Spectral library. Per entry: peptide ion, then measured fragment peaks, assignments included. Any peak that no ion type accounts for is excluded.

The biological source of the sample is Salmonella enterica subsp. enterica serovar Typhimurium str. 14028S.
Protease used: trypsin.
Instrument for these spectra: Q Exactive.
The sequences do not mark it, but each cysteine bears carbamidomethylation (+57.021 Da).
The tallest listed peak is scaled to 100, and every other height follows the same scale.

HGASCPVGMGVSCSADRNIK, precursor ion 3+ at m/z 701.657
147.113 -> 2 "y(1)"
195.087 -> 6 "b(2)"
260.198 -> 2 "y(2)"
265.675 -> 2 "y(4) 2+"
305.625 -> 2 "b(6) 2+"
355.155 -> 2 "b(7) 2+"
358.710 -> 2 "y(6) 2+"
449.192 -> 2 "b(9) 2+"
477.702 -> 6 "b(10) 2+"
513.186 -> 12 "b(5)"
525.755 -> 5 "y(9) 2+"
530.341 -> 3 "y(4)"
603.798 -> 2 "y(11) 2+"
681.314 -> 7 "a(7)"
709.315 -> 4 "b(7)"
766.329 -> 18 "b(8)"
803.437 -> 5 "y(7)"
897.373 -> 3 "b(9)"
922.395 -> 3 "b(18) 2+"
954.395 -> 8 "b(10)"
963.472 -> 5 "y(8)"
1033.489 -> 3 "y(9)-NH3"
1050.503 -> 23 "y(9)"
1053.469 -> 3 "b(11)"
1206.578 -> 10 "y(11)"
1394.644 -> 6 "y(13)"
1590.778 -> 14 "y(15)"
1750.810 -> 8 "y(16)"
1837.811 -> 9 "y(17)"
1965.906 -> 19 "y(19)"
2102.949 -> 100 "precursor"
Est. probability: 99%

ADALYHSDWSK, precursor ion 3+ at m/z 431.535
110.072 -> 18 "imm. H"
129.102 -> 22 "y(1)-H2O"
130.087 -> 12 "y(1)-NH3"
136.076 -> 27 "imm. Y"
147.113 -> 20 "y(1)"
157.133 -> 15 "int(AL-CO)"
159.077 -> 30 "a(2)"
159.090 -> 5 "imm. W"
185.129 -> 6 "int(AL)"
187.072 -> 29 "b(2)"
234.145 -> 12 "y(2)"
258.109 -> 4 "b(3)"
300.156 -> 12 "int(DAL)"
301.130 -> 7 "int(YH)"
340.125 -> 8 "int(HSD)"
420.224 -> 16 "y(3)"
452.704 -> 5 "y(7)-H2O 2+"
503.187 -> 8 "int(YHSD)"
526.201 -> 4 "int(HSDW)"
535.249 -> 6 "y(4)"
622.283 -> 56 "y(5)"
741.330 -> 5 "y(6)-H2O"
759.344 -> 100 "y(6)"
922.404 -> 85 "y(7)"
1035.483 -> 14 "y(8)"
1106.528 -> 34 "y(9)"
1221.552 -> 19 "y(10)"
Est. probability: 99%